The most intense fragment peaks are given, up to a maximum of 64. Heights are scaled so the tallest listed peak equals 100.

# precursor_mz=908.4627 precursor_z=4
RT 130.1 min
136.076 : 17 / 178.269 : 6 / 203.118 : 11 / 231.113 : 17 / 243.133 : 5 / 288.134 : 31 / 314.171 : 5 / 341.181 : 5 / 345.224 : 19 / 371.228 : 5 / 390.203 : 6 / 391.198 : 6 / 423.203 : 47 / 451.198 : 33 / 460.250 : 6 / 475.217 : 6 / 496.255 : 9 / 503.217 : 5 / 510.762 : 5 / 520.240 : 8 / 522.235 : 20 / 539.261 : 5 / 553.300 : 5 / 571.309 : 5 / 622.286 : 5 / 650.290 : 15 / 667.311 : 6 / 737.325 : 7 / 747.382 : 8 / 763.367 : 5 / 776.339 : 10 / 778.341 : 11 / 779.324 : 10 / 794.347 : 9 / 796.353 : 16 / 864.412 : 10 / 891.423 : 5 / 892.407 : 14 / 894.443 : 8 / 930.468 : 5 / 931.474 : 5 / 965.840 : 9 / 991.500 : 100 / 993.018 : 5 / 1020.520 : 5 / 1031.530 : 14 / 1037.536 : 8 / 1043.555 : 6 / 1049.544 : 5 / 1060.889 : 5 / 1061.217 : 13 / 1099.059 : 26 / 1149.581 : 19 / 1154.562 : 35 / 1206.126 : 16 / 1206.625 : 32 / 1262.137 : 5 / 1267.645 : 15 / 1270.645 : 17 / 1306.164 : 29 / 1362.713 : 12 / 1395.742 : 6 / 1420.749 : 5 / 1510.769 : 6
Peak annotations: 136.076 -> imm. Y | 203.118 -> a2 | 231.113 -> b2 | 243.133 -> internal-EI | 288.134 -> b3 | 314.171 -> internal-LAE | 341.181 -> internal-PDK | 345.224 -> y3 | 371.228 -> internal-SGLL | 423.203 -> a4 | 451.198 -> b4 | 460.250 -> y4 | 496.255 -> y8^2 | 522.235 -> b5 | 650.290 -> b6 | 737.325 -> b7 | 747.382 -> y6 | 776.339 -> b8-H2O | 794.347 -> b8 | 894.443 -> y7 | 991.500 -> y8 | 993.018 -> y16^2 | 1020.520 -> b10 | 1060.889 -> y28^3 | 1061.217 -> y28^3 M+1 | 1099.059 -> y18^2 | 1149.581 -> y19^2 | 1154.562 -> y9 | 1206.126 -> y20^2 | 1206.625 -> y20^2 M+1 | 1262.137 -> y21-NH3^2 | 1267.645 -> y10 | 1270.645 -> y21^2 | 1306.164 -> y22^2 | 1362.713 -> y23^2 | 1395.742 -> y11 | 1510.769 -> y12
Best candidate: [Delta:H(2)C(2)]-FGGYAQSGLLAEITPDKAFQDKLYPFTWDAVR, probability 90%
PTMs: an acetaldehyde adduct on the N-terminus | Bond coverage: 23 of 31 | Species: Escherichia coli | Neutral mass: 3629.822 Da | Order taken from the database: F1-G2, P15-D16, K17-Q20, T27-W28, A30-R32

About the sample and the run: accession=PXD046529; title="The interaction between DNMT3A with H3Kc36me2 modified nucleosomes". Sample origin: Homo sapiens. Digestion of the proteins employed trypsin. Analysis was carried out on Orbitrap Fusion Lumos.